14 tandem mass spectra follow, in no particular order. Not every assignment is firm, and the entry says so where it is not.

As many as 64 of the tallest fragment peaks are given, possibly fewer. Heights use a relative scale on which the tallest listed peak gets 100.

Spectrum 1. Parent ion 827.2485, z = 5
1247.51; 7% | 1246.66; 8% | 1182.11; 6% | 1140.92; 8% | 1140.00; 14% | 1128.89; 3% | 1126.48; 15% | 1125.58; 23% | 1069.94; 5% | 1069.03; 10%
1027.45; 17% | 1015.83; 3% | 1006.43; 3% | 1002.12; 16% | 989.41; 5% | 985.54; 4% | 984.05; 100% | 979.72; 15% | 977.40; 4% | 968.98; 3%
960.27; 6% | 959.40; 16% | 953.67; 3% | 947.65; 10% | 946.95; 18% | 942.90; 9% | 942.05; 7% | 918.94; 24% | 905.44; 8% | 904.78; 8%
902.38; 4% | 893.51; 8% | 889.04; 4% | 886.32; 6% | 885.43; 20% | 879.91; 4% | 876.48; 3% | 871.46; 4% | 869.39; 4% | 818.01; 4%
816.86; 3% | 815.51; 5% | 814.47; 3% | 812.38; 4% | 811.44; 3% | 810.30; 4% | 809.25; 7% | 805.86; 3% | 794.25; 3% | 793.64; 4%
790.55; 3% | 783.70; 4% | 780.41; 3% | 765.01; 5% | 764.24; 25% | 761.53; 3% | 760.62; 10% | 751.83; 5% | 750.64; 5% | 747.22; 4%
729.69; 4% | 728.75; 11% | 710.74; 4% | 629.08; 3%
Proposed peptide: SLFLTRPSLIQYTTN(+0.98)RDELLEIANDLFHNVEAGVLK isolated at M+1 35%; SLFLTRPSLIQYTTNRDELLEIANDLFHNVEAGVLK isolated at M+2 10%; SLFLTRPSLIQ(+0.98)YTTNRDELLEIANDLFHNVEAGVLK isolated at M+1 10%
The extra dalton could be deamidation or an isotope peak.
Marked peaks (top candidate):
764.24,y14 2+
1125.58,b19 2+
885.43,b8-NH3 or y16 2+
946.95,b16 2+
1002.12,y26 3+
959.40,y25 3+
1069.03,b18 2+
1246.66,b21 2+ or y22-H2O 2+
815.51,b7
902.38,b8

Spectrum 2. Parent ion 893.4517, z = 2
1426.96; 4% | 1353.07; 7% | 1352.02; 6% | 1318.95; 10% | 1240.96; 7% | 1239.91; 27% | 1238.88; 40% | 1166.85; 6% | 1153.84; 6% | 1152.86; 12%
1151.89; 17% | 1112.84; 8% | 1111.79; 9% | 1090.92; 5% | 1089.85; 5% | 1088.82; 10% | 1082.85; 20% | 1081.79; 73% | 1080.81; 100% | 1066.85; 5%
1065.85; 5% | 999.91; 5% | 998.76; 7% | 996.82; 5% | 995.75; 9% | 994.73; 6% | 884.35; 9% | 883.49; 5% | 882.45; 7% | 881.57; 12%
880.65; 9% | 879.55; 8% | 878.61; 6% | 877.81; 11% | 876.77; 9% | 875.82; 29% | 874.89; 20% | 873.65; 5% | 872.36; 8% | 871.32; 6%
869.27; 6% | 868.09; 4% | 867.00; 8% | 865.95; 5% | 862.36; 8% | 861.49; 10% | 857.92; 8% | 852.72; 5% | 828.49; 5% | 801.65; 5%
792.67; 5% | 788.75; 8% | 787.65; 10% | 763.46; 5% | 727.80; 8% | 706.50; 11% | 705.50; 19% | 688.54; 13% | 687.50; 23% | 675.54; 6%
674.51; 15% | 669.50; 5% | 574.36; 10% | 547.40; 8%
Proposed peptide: TGQM(+15.99)ISAPPVISYNYK isolated at M+1 75%
Marked peaks:
1080.81,y9
1081.79,y9 isotope
1238.88,y11
1239.91,y11 isotope
687.50,b7-H2O
705.50,b7
1151.89,y10
674.51,y5
881.57,b9-H2O
1152.86,y10 isotope
706.50,b7 isotope
787.65,y6
884.35,prec-H2O 2+
1111.79,b11
547.40,b5
1112.84,b11 isotope
998.76,b10
882.45,b9-H2O isotope
675.54,y5 isotope
1352.02,y12
999.91,b10 isotope

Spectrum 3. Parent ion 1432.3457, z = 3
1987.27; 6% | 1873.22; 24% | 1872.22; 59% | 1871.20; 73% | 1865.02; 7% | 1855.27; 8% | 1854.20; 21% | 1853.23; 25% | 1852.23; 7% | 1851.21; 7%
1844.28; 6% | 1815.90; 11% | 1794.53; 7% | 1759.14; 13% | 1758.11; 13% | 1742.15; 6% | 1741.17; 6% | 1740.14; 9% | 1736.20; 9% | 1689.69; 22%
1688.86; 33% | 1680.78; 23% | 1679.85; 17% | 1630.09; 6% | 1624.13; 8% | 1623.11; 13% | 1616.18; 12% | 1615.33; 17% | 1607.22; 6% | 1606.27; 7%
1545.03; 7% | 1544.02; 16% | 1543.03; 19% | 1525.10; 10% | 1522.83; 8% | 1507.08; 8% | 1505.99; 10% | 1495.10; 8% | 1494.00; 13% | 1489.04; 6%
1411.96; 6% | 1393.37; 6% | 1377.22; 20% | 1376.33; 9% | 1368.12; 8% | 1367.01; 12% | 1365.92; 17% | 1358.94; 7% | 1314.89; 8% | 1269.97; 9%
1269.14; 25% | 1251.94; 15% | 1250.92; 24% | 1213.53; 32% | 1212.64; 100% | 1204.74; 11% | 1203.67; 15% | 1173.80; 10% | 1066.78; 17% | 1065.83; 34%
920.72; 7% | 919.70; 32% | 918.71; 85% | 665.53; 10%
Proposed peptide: ESFEDVELEHVDISQLPFLN(+0.98)TDLEQDGQFPGVVEDFR isolated at M+1 80%; ESFEDVELEHVDISQLPFLNTDLEQ(+0.98)DGQFPGVVEDFR isolated at M+1 5%
Protein match: NAD(P)H dehydrogenase (quinone) (SELMODRAFT_113686, D8SCD5)
Marked peaks (top candidate):
1212.64,y21 2+
918.71,y8
1871.20,b16
1872.22,b16 isotope
1065.83,y9
1688.86,b29 2+
919.70,y8 isotope
1250.92,y11
1543.03,b13
1615.33,b28 2+
1365.92,y12
1066.78,y9 isotope
1544.02,b13 isotope
1251.94,y11 isotope
1623.11,y14
1494.00,y13
1758.11,b15
1759.14,b15 isotope
1367.01,y12 isotope
665.53,y5
1740.14,b15-H2O
1736.20,y15
1624.13,y14 isotope
1314.89,b11
1522.83,b26 2+
1495.10,y13 isotope
1794.53,y31 2+
1852.23,y16 isotope
1851.21,y16
1865.02,b33 2+
1741.17,b15-H2O isotope
1844.28,y32 2+
1411.96,b12-H2O
1987.27,b35 2+
1630.09,b14

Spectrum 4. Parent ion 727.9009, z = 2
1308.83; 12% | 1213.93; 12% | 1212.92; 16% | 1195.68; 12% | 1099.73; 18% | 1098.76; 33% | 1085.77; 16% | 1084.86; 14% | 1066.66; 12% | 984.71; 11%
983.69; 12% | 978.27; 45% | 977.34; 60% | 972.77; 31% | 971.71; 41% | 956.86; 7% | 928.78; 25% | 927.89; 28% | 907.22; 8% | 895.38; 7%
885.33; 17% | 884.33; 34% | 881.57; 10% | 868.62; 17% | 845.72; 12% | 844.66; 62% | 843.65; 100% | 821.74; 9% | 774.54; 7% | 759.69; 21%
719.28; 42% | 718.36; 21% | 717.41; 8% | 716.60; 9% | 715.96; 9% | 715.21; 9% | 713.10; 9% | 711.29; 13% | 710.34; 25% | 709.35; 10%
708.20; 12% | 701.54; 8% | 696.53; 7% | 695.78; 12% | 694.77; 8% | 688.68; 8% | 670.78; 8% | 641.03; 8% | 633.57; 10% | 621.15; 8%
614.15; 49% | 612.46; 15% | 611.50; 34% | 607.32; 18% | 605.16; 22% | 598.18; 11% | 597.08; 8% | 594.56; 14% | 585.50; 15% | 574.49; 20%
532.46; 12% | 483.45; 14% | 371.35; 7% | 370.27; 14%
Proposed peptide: LQQIQPLTGNWR isolated at M+1 99%
Monoisotopic mass: 1452.7837 Da
Marked peaks:
843.65,y7
844.66,y7 isotope
971.71,y8
611.50,b5
972.77,y8 isotope
718.36,prec-H2O 2+
607.32,y10 2+
1212.92,y10
612.46,b5 isotope
370.27,b3
483.45,b4
594.56,b5-NH3
1084.86,y9
1213.93,y10 isotope
532.46,y4
1066.66,y9-H2O
633.57,y5
821.74,b7

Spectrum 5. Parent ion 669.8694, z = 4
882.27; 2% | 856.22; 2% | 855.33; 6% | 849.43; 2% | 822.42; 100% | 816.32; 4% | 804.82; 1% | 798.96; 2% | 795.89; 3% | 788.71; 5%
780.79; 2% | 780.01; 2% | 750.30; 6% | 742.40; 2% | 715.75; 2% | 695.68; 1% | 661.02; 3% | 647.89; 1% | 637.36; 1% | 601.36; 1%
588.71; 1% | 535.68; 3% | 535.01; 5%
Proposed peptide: IVTDGTENHLILWDLRPLGLTGNK isolated at M+1 50%
Marked peaks:
535.01,y10 2+

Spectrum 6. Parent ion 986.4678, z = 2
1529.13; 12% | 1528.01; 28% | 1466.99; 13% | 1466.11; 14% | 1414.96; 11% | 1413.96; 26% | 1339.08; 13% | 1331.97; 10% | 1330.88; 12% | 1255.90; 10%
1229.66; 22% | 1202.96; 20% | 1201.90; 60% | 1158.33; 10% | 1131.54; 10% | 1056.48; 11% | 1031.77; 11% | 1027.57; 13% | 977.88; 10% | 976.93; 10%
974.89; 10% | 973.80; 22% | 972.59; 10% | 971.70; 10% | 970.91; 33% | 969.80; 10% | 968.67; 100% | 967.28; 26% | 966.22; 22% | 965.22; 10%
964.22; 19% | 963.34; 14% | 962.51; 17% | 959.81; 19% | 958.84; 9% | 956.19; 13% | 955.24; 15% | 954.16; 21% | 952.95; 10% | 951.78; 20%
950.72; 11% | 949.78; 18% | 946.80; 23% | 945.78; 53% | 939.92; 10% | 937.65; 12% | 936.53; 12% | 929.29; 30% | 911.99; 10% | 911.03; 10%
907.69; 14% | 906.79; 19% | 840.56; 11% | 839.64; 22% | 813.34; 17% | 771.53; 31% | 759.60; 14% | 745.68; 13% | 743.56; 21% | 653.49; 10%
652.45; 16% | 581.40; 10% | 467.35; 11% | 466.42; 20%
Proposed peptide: N(+0.98)NEQFHPDFVAINPNSK 15%; NN(+0.98)EQFHPDFVAINPNSK 10%; NNEQ(+0.98)FHPDFVAINPNSK 5%
The peaks do not settle the modification site.
Marked peaks (top candidate):
1201.90,y11
771.53,b6
929.29,y16 2+
1528.01,b13
1413.96,b12
1229.66,b10
743.56,y7 or a6
1202.96,y11 isotope
1339.08,y12
1529.13,b13 isotope
1414.96,b12 isotope
977.88,prec-H2O 2+

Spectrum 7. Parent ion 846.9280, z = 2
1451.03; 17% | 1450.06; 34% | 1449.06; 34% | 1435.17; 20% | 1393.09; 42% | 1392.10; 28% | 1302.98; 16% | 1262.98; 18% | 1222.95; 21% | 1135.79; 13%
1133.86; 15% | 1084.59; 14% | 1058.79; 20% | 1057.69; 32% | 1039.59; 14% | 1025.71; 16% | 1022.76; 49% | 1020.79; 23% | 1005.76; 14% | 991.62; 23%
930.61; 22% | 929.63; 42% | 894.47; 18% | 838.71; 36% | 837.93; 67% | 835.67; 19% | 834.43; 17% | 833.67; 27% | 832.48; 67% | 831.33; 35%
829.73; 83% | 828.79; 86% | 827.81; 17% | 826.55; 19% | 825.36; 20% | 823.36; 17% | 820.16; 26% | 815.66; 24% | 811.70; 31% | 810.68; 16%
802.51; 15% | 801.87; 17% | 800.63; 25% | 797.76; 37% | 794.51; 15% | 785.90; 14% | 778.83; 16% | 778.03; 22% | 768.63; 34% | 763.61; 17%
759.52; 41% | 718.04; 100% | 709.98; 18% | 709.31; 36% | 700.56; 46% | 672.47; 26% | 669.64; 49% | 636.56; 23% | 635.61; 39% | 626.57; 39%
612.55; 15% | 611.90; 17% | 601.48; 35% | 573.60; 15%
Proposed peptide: HYEELQEKPFFPK isolated at M+1 99%
Monoisotopic mass: 1690.8355 Da
Marked peaks:
929.63,b7
635.61,y5
1057.69,b8
672.47,b5
800.63,b6
1020.79,y8
930.61,b7 isotope
1058.79,b8 isotope
1262.98,y10
763.61,y6
1133.86,y9

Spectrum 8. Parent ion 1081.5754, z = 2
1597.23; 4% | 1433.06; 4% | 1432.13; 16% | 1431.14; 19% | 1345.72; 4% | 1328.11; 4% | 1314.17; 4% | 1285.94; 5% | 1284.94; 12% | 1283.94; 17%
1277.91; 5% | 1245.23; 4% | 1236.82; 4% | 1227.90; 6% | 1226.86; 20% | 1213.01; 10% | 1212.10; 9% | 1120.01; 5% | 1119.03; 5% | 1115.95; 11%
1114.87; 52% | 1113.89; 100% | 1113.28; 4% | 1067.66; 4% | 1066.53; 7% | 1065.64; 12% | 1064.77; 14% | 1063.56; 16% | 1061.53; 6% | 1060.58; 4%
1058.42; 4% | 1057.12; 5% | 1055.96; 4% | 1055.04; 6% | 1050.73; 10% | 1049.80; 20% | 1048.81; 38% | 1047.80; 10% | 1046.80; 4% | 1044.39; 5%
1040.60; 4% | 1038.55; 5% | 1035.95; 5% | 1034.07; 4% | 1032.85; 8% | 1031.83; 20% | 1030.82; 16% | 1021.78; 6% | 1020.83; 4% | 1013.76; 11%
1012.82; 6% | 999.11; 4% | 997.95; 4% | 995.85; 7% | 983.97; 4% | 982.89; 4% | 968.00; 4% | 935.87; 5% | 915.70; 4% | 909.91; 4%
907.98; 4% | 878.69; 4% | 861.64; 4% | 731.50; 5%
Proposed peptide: DSLTTNVFGIPLDDSNLVIK isolated at M+1 55%
Marked peaks:
1113.89,y10
1114.87,y10 isotope
1048.81,b10
1031.83,b10-NH3
1226.86,y11
1049.80,b10 isotope
1431.14,y13
1283.94,y12
1030.82,b10-H2O
1432.13,y13 isotope
1284.94,y12 isotope
1032.85,b10-NH3 isotope
1227.90,y11 isotope
731.50,b7
878.69,b8
861.64,b8-NH3

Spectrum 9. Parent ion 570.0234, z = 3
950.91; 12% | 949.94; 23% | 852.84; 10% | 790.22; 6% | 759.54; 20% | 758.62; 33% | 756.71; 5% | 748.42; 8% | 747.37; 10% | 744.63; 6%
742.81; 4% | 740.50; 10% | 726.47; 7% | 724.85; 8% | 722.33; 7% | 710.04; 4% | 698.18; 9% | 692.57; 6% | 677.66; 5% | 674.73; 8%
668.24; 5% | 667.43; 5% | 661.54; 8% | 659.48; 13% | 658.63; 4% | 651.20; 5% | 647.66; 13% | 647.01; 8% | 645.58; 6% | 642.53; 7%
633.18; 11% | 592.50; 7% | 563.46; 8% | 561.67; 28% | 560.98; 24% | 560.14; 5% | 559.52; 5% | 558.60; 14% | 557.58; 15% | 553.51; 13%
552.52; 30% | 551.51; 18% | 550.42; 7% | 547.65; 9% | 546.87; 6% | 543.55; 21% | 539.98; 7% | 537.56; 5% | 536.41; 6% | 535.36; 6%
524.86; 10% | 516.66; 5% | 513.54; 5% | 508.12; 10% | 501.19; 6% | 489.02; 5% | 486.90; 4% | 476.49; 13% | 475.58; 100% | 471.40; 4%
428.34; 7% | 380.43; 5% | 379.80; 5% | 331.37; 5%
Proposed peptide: ITSLPM(+15.99)VPPIVVALLK isolated at M+1 85%
Monoisotopic mass: 1706.0416 Da
Marked peaks:
475.58,y9 2+
758.62,b7
949.94,y9
543.55,y5
759.54,b7 isotope
659.48,b6
950.91,y9 isotope
852.84,y8
740.50,b7-H2O
747.37,y14 2+
647.01,y12 2+

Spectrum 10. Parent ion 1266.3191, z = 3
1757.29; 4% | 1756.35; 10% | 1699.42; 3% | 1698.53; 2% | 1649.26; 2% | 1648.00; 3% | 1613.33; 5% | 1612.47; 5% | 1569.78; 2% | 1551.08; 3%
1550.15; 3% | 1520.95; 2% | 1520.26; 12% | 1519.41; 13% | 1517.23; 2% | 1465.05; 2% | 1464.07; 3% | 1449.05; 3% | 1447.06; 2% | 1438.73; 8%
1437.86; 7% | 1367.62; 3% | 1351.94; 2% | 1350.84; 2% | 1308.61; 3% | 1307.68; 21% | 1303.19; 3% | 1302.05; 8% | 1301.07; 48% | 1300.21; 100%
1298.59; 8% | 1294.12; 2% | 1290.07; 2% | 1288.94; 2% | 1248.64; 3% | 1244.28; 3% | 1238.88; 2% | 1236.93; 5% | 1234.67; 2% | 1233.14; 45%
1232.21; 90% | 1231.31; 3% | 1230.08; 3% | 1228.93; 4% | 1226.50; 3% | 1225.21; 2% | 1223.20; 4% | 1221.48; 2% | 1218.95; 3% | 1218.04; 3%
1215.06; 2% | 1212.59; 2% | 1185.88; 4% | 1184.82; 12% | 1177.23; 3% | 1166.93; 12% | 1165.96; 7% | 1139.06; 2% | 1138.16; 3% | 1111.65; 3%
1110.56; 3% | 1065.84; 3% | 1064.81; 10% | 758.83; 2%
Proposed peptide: none found

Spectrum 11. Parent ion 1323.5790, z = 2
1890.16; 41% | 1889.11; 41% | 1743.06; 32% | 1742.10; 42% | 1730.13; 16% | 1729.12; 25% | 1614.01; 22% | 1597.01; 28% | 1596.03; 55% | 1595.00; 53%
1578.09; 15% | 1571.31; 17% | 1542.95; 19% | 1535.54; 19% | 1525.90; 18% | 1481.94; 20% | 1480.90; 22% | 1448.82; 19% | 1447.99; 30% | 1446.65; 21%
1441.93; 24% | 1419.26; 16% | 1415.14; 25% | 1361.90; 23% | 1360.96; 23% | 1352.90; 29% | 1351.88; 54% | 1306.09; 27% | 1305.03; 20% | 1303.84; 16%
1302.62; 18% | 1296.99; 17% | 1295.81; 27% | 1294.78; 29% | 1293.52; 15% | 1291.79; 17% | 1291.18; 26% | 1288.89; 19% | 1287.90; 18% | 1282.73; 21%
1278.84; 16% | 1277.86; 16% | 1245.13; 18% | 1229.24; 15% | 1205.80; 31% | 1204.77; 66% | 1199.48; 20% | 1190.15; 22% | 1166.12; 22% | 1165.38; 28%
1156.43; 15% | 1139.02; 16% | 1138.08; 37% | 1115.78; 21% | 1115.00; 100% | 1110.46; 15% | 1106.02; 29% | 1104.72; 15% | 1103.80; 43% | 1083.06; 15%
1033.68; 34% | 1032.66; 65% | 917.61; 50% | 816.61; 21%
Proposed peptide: GMQTPLEFFNEFTADTGNTSYM(+15.99)K isolated at M+1 95%
Monoisotopic mass: 2644.1462 Da
Marked peaks:
1204.77,y11
1032.66,y9
1596.03,y14 isotope
1351.88,y12
1595.00,y14
917.61,y8
1103.80,y10
1742.10,y15
1890.16,y16 isotope
1889.11,y16
1033.68,y9 isotope
1743.06,y15 isotope
1205.80,y11 isotope
1352.90,y12 isotope
1294.78,b11
1165.38,y20 2+
1295.81,b11 isotope
1729.12,b15
1441.93,b12
1480.90,y13
1614.01,b14
816.61,y7
1481.94,y13 isotope
1542.95,b13
1525.90,b13-NH3
1730.13,b15 isotope
1277.86,b11-NH3
1104.72,y10 isotope
1229.24,y21 2+

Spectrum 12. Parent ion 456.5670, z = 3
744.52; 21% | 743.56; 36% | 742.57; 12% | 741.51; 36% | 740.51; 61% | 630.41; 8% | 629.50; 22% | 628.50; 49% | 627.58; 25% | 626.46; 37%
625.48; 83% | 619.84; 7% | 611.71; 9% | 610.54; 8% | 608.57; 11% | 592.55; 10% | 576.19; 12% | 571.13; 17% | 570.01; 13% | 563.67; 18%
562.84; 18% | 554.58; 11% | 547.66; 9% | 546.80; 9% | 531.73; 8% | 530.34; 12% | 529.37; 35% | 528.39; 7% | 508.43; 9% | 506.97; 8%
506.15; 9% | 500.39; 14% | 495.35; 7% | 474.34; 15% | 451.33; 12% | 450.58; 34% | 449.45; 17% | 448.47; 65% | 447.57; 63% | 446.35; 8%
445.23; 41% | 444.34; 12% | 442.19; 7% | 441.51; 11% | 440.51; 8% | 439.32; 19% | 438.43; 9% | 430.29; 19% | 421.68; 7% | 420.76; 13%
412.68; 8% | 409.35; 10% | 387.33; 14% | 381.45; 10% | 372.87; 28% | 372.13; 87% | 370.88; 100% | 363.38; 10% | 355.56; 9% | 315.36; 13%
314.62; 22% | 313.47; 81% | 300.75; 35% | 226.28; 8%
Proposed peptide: DKLN(+0.98)GVDPYFAK 95%
Monoisotopic mass: 1366.6769 Da
Precursor error: +1.7 ppm
Protein match: UDP-arabinopyranose mutase (RGP2-1, D8QNK1)
Marked peaks:
370.88,y6 2+
625.48,y5
313.47,y5 2+
740.51,y6
628.50,b6
626.46,y5 isotope
743.56,b7
741.51,y6 isotope
529.37,b5
629.50,b6 isotope
744.52,b7 isotope
562.84,y10 2+
444.34,a4
530.34,b5 isotope
576.19,b10 2+
611.71,b11 2+
226.28,b2-H2O
528.39,y4

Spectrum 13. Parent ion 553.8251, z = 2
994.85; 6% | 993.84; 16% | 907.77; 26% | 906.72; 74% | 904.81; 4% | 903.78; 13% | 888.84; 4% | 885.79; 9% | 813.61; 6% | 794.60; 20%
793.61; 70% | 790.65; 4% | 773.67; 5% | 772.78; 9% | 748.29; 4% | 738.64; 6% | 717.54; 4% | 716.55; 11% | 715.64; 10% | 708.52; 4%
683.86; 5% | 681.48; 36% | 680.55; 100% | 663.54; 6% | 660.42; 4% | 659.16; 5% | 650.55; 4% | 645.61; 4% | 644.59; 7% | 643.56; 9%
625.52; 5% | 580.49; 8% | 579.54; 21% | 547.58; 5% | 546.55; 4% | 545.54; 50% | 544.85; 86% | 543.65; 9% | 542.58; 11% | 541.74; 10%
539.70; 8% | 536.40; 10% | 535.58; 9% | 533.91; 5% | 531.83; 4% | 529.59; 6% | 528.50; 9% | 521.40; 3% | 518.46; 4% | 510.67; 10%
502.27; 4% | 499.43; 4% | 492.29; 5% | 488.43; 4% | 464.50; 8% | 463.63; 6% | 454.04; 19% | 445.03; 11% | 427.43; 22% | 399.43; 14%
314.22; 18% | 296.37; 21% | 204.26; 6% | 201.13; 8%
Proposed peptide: LSLLTDFIGK 99%
Monoisotopic mass: 1105.6383 Da
Precursor error: -2.4 ppm
Marked peaks:
680.55,y6
544.85,prec-H2O 2+
906.72,y8
793.61,y7
681.48,y6 isotope
907.77,y8 isotope
427.43,b4
579.54,y5
296.37,b3-H2O
794.60,y7 isotope
454.04,y8 2+
993.84,y9
399.43,a4
903.78,b8
445.03,y8-H2O 2+
643.56,b6
528.50,b5
464.50,y4
580.49,y5 isotope
994.85,y9 isotope
204.26,y2
663.54,y6-NH3
625.52,b6-H2O
904.81,b8 isotope
790.65,b7

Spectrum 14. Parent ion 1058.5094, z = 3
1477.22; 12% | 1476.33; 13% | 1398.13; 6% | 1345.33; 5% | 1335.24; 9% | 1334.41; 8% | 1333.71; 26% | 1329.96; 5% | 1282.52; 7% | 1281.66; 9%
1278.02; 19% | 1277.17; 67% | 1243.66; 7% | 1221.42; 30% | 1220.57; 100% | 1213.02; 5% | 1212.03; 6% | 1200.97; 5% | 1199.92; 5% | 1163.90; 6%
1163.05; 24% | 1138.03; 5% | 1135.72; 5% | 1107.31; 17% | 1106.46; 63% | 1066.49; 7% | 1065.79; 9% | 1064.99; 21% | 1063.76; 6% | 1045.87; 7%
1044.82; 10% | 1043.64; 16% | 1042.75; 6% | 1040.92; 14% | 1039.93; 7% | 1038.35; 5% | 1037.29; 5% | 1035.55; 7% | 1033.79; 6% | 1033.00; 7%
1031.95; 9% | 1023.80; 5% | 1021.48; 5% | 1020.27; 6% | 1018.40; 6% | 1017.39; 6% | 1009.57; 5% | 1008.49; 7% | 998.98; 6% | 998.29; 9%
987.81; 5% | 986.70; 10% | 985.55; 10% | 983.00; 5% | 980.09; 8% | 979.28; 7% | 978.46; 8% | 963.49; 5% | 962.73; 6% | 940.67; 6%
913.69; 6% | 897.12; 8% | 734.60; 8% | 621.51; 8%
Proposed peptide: TDYQLIDISEDGFVSLLTEN(+0.98)GDTKDDLR 70%
Marked peaks:
1220.57,y22 2+
1277.17,y23 2+
1106.46,y20 2+
1333.71,y24 2+
1163.05,y21 2+
998.29,y18 2+
621.51,b5

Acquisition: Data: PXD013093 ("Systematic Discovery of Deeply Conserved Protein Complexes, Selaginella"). Organism of origin: Selaginella moellendorffii. The peptides result from digestion with trypsin. Note that the instrument was Orbitrap Fusion Lumos. Expect fragment mass errors of up to 0.5 m/z.